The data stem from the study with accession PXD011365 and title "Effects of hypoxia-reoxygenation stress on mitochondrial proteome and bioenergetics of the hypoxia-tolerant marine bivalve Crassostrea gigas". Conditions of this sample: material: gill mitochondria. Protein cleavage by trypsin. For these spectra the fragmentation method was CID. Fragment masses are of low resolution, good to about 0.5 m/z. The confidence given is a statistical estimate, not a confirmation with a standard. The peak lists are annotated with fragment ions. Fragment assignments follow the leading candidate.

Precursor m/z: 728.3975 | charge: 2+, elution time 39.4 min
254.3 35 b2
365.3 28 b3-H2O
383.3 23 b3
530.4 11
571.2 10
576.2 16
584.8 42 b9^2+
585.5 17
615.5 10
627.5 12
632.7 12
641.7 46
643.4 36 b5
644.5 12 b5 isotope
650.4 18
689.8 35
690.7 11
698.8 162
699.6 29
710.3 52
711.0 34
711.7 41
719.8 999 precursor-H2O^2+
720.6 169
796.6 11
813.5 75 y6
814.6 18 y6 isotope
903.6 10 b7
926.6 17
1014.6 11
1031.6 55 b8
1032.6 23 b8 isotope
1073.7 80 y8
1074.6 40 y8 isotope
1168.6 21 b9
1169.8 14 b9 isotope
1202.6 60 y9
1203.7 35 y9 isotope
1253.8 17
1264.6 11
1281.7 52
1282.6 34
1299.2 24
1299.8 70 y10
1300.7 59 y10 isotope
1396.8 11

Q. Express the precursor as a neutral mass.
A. Computed: 1454.780 Da. Method: (m/z − 1.00728) × 2.

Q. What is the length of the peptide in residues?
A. 11 residues in total.

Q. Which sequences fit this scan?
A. RPEFIPYQHLR
Confidence: secure, 99%

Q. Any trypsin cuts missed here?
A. No.

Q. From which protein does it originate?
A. Cytochrome c oxidase subunit 6A1, mitochondrial (CGI_10008574, K1QFF1), residues 73 to 83 (other genes whose proteins hold it: 3).

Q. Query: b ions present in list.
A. b2, b3, b5, b7, b8 and b9.

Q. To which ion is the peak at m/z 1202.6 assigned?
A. m/z 1202.6 corresponds to y9, i.e. the last 9 residues (EFIPYQHLR), charge 1+.